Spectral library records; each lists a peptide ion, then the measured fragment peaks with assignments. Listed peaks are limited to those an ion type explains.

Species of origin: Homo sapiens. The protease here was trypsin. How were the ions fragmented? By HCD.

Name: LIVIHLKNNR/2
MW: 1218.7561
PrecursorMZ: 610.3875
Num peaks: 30
110.072 12 imm H
175.120 10 y1
185.166 7 IV-CO internal
199.182 44 a2
213.161 4 IV internal
223.157 6 IH-CO internal
227.177 70 b2
251.152 11 IH internal
326.246 52 b3
350.221 8 VIH internal
364.236 3 IHL internal
391.227 60 y6^2+
403.207 16 y3
411.336 4 a4
439.331 5 b4
447.770 39 y7^2+
463.307 5 IVIH internal
488.795 4 y8-NH3^2+
497.305 62 y8^2+
531.303 42 y4
548.396 8 a5
553.848 16 y9^2+
576.390 17 b5
601.880 12 precursor-NH3^2+
627.363 4 y5-NH3
644.388 62 y5
689.472 8 b6
781.447 100 y6
894.533 49 y7
993.603 42 y8
Est. probability: 0.99

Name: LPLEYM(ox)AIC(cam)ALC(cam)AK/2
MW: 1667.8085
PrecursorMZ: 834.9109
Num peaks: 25
129.102 15 y1-H2O
130.086 8 y1-NH3
133.043 6 imm C(cam)
136.076 17 imm Y
147.112 17 y1
183.148 66 a2
211.143 100 b2
218.149 13 y2
324.227 11 b3
340.185 68 PLE internal
378.180 64 y3
453.267 21 b4
491.265 16 y4
503.247 11 PLEY internal
562.300 11 y5
722.327 64 y6
778.366 39 y13^2+
778.873 60 y13^2+ M+1
802.913 19 precursor-CH4SO^2+
906.446 48 y8
947.489 14 b8
989.490 43 y9-CH4SO
1053.487 34 y9
1216.542 19 y10
1345.571 13 y11
Est. probability: 0.99